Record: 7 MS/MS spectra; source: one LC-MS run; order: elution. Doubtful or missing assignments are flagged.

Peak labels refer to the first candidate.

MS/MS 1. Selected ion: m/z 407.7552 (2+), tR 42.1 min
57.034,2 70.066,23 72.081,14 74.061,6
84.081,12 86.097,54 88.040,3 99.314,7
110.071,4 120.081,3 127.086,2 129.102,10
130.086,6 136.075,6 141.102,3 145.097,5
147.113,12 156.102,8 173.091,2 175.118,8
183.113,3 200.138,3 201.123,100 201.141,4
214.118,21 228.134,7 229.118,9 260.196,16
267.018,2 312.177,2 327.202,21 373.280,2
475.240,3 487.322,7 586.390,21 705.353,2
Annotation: 147.113 = y1; 260.196 = y2; 373.280 = y3; 487.322 = y4; 586.390 = y5; 229.118 = b2; 129.102 = y1-H2O; 130.086 = y1-NH3; 88.040 = a1; 201.123 = a2; 200.138 = int NI-CO; 214.118 = int VN; 228.134 = int NI; 327.202 = int IVN; 72.081 = imm V; 84.081 = imm K-NH3; 86.097 = imm L/I
Leading candidate: DIVNIIK (fairly high)
Backbone bonds with an ion: 5 of 6
Residues whose order the peaks leave open: D1-I2

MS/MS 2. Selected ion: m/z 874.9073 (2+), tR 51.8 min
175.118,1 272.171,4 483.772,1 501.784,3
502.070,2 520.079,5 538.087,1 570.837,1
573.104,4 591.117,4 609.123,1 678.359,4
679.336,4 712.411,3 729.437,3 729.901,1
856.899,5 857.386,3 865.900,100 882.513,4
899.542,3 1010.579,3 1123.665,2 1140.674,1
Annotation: no ion series assigned
Leading candidate: no confident match

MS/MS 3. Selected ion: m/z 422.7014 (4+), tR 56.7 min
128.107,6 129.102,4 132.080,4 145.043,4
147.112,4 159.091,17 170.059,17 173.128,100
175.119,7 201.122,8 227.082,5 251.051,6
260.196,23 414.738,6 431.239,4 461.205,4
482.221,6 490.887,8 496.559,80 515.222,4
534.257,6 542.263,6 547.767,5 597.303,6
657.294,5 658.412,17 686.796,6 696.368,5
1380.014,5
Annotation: no ion series assigned
Leading candidate: unidentified

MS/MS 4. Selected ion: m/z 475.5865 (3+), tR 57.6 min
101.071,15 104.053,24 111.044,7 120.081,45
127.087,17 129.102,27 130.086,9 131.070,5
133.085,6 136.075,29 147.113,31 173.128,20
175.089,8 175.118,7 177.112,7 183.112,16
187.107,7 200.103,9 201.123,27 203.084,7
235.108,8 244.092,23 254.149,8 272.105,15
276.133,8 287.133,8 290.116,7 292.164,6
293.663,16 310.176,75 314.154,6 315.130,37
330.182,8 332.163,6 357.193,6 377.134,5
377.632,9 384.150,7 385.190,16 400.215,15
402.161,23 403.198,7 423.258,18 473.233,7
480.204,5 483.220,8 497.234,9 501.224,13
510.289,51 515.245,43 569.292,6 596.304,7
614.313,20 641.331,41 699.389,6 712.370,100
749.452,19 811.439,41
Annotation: 147.113 = y1; 310.176 = y2; 423.258 = y3; 510.289 = y4; 641.331 = y5; 712.370 = y6; 811.439 = y7; 201.123 = b2; 400.215 = b4; 515.245 = b5; 614.313 = b6; 129.102 = y1-H2O; 130.086 = y1-NH3; 292.164 = y2-H2O; 183.112 = b2-H2O; 254.149 = b3-H2O; 497.234 = b5-H2O; 596.304 = b6-H2O; 173.128 = a2; 175.089 = int AM-CO; 200.103 = int AQ; 203.084 = int AM; 244.092 = int QD; 272.105 = int AMS-H2O; 287.133 = int SAQ; 290.116 = int AMS; 314.154 = int MSL-H2O; 315.130 = int AQD; 332.163 = int MSL; 402.161 = int SAQD; 403.198 = int AMSL; 101.071 = imm Q; 104.053 = imm M; 136.075 = imm Y
Leading candidate: LSAQDVVAMSLYK (high)
Backbone bonds with an ion: 10 of 12
Residues whose order the peaks leave open: L1-S2, A3-Q4

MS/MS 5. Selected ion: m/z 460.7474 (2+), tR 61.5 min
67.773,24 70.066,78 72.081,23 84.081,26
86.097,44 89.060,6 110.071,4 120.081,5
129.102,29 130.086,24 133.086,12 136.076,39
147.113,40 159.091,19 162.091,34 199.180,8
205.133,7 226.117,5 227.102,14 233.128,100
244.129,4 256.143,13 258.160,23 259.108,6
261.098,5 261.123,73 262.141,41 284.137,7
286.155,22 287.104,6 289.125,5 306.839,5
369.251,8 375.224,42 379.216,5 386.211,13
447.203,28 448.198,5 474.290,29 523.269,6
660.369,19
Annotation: no ion series assigned
Leading candidate: none found

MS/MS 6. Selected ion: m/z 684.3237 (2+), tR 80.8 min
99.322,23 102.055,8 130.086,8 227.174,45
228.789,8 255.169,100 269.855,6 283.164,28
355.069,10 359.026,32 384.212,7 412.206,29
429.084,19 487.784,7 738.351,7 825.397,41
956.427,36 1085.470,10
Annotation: no ion series assigned
Leading candidate: unknown

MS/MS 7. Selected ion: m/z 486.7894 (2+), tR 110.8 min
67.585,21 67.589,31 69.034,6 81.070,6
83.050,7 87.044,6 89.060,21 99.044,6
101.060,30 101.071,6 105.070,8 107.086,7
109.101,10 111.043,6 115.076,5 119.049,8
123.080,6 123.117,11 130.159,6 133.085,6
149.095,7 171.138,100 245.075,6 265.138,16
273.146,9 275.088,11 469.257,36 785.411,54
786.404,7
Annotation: no ion series assigned
Leading candidate: no peptide assigned

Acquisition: Taxonomy: Saccharomyces cerevisiae. Sample conditions: strain: BY4741; material: cells; genotype: ARD1-protein A tagged; treatment: bait Ard1p (NatA); extract: IgG affinity purification of translating ribosomes (sel-TRAP). For digestion, trypsin was used. Fragmentation was carried out by HCD, with Q Exactive as the instrument.